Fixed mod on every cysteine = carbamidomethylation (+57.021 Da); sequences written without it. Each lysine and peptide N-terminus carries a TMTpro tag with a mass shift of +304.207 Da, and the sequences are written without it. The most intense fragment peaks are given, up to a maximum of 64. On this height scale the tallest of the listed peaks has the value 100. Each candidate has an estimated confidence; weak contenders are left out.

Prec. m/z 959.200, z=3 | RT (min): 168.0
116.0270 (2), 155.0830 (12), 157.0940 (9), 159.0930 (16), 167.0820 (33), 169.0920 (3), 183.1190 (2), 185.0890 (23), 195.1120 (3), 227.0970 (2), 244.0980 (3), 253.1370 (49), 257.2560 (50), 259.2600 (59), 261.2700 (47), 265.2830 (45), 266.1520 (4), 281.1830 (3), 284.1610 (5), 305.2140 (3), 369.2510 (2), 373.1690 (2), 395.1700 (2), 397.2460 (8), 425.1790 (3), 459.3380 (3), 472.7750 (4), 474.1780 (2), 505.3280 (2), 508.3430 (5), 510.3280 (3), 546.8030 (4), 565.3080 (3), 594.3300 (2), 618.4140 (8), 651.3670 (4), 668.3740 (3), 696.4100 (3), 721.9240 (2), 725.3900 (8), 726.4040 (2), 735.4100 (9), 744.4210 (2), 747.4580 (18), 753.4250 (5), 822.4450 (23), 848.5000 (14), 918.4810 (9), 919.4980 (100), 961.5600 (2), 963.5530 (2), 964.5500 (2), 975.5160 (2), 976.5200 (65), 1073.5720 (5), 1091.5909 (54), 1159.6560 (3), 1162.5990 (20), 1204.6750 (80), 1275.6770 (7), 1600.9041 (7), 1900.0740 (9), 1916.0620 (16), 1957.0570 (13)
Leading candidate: SLLETNEIPSVILWGPPGCGK
Chance of being right: 0.99
Elemental formula: C118[13C]14H213N27[15N]4O37S
Intensity explained: 53%
Cleavages seen: 15 of 20
Precursor neutral mass: 2874.578 Da
Residues the ladder does not order: S1-L2, N6-E7, P9-S10, V11-I12, G20-K21
Peaks accounted for:
* 155.0830 = internal-GP
* 159.0930 = imm. W
* 195.1120 = internal-PP
* 266.1520 = internal-PSV-H2O
* 284.1610 = internal-PSV
* 305.2140 = cleaved tag
* 397.2460 = internal-IPSV
* 505.3280 = b2+
* 508.3430 = y2+
* 510.3280 = internal-PSVIL
* 618.4140 = b3+
* 668.3740 = y3+
* 696.4100 = internal-PSVILW
* 725.3900 = y4+
* 744.4210 = y11++
* 747.4580 = b4+
* 822.4450 = y5+
* 848.5000 = b5+
* 919.4980 = y6+
* 976.5200 = y7+
* 1073.5720 = b7-H2O+
* 1091.5909 = b7+
* 1162.5990 = y8+
* 1204.6750 = b8+
* 1275.6770 = y9+
* 1600.9041 = b12+
* 1900.0740 = b14+

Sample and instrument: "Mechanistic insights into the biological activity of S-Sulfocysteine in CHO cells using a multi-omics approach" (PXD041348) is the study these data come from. The biological material was derived from Cricetulus griseus. The sample: run type: fraction series; strain: CHO-K1 GS; material: cells; extract: tryptic peptides, high pH reversed-phase fraction; fraction: fraction 4. Digestion was done with trypsin. The instrument in this experiment was timsTOF Pro.